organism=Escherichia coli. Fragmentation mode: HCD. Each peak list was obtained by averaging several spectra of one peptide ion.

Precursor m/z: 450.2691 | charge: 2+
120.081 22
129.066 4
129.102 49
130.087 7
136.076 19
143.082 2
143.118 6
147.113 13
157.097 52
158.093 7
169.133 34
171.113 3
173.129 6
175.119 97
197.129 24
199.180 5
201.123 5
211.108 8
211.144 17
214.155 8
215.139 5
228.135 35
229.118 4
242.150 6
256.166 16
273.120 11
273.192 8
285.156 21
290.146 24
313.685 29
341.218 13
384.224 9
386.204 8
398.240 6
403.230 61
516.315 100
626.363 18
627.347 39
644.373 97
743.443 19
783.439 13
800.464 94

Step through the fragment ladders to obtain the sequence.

The uncharged mass of the precursor at m/z 450.2691 (2+) is 898.524 Da.

y ladder (C-terminus first), start = water + proton (19.018):
y1 175.119: +156.101 = R
y2 290.146: +115.027 = D
y3 403.230: +113.084 = L/I
y4 516.315: +113.085 = L/I
y5 644.373: +128.058 = Q
y6 743.443: +99.070 = V
y7 800.464: +57.021 = G
Last y -> MH+ (whole peptide): 99.07 = V

The b ions, taken from the N-terminus, build up from a proton (1.007):
b? 157.097: +156.090 = a gap, perhaps R, or G + V
b? 256.166: +99.069 = V
b? 384.224: +128.058 = Q

VGVQILDR is the matched peptide, and its calculated mass is 898.524 Da. Caveat: nothing in these steps tells L from I.

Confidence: almost certain, 99%
Labelled peaks: 175.119 is y1; 290.146 is y2; 403.230 is y3; 516.315 is y4; 644.373 is y5; 743.443 is y6; 800.464 is y7; 157.097 is b2; 256.166 is b3; 384.224 is b4; 158.093 is y1-NH3; 273.120 is y2-NH3; 386.204 is y3-NH3; 626.363 is y5-H2O; 627.347 is y5-NH3; 313.685 is y5-H2O 2+; 783.439 is y7-NH3; 129.102 is a2; 201.123 is internal LD-CO; 214.155 is internal QI-CO; 228.135 is internal VQ; 229.118 is internal LD; 242.150 is internal QI; 285.156 is internal GVQ; 341.218 is internal VQI; 398.240 is internal GVQI